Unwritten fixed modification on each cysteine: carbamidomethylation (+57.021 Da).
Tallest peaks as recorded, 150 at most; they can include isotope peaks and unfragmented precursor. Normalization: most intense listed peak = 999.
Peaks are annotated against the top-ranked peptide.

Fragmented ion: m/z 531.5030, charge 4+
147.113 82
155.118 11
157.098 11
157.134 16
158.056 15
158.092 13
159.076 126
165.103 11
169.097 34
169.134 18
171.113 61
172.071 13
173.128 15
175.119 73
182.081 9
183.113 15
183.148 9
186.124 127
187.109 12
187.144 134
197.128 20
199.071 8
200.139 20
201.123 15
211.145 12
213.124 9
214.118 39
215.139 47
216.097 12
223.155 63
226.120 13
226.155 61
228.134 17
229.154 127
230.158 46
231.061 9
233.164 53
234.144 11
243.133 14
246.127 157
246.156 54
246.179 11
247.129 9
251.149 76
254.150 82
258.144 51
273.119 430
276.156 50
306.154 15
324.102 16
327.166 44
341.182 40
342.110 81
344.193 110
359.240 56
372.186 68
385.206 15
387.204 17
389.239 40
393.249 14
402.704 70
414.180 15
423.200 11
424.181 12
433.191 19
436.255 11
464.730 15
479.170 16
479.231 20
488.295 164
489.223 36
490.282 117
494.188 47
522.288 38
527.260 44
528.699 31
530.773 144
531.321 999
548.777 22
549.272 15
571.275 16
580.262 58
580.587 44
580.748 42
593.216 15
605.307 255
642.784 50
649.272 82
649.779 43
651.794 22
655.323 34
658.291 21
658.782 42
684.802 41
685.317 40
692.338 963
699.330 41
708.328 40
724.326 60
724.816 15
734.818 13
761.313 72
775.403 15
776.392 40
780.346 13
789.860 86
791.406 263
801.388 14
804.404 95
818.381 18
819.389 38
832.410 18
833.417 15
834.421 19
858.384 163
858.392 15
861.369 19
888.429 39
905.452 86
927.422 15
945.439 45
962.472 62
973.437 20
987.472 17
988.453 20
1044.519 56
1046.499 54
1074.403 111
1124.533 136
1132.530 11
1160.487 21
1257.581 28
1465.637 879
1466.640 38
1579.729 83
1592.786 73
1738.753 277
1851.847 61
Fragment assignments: 182.081 [y1+ +Y]; 342.110 [y2+ +C]; 479.170 [y3+ +H]; 593.216 [y5+ +GG]; 761.313 [y7+ +PA]; 988.453 [y9+ +RA]; 1160.487 [y11+ +GD]; 580.748 [y11++]; 649.272 [y12++ +H]; 433.191 [y12+++]; 684.802 [y13++ +A]; 1465.637 [y14+ +P]; 489.223 [y14+++]; 789.860 [y15++ +L]; 1738.753 [y16+ +C]; 580.262 [y16+++]; 1851.847 [y17+ +I]; 171.113 [b2+ +IG]; 324.102 [y2-H2O+]; 724.326 [y14-H2O++]; 724.816 [y14-NH3++]; 861.369 [y16-NH3++]; 254.150 [b3-H2O+]; 527.260 [b5-H2O+]; 962.472 [b19-H2O++]; 226.120 [int. PAG]; 306.154 [int. PAH]; 387.204 [int. ICL]; 649.779 [y12++ isotope]; 1466.640 [y14+ isotope]
Top hit: IGTICLPAHGDRAPAGGHCY, probability 0.99
Theoretical neutral mass: 2121.9837 Da
Mass error: -0.4 ppm
Share of listed intensity explained: 24%
Bonds covered: 14 of 19
Organism: Nematostella vectensis
Peptide ends: one end was not made by the enzyme

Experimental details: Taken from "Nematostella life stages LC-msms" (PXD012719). The sample comes from Nematostella vectensis. Digest: trypsin. Spectrometer: Q Exactive. Processing: isotope clusters collapsed and converted to charge 1; other peaks left as measured.